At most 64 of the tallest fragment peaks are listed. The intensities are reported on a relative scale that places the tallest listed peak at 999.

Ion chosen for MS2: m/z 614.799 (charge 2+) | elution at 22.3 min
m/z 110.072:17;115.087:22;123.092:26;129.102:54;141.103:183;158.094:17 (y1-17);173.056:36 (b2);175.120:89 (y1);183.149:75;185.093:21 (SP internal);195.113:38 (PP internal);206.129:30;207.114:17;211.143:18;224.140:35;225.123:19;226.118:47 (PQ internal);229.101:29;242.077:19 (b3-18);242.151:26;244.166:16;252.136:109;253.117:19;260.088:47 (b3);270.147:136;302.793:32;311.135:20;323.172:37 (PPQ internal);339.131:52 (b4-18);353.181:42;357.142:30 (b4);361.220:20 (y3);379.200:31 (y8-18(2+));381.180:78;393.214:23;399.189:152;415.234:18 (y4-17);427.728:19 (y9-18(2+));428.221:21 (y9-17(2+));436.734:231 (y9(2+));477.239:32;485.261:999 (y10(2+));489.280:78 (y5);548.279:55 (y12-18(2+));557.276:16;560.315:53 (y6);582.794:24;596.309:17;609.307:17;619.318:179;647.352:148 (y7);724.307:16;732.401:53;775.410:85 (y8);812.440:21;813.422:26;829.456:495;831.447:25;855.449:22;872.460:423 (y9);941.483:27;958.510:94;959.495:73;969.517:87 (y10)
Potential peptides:
  [Formyl]-SGSPPQSAGASVR [75%]
  S[Formyl]GSPPQSAGASVR [5%]
Same sequence; the site is what is uncertain.
Protein match: Neogenin (Neo1, P97798)

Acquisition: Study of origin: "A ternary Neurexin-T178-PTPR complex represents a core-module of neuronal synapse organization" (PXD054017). Species listed for the study: Mus musculus and Rattus norvegicus. Digest: trypsin. The peptide ions were fragmented by HCD.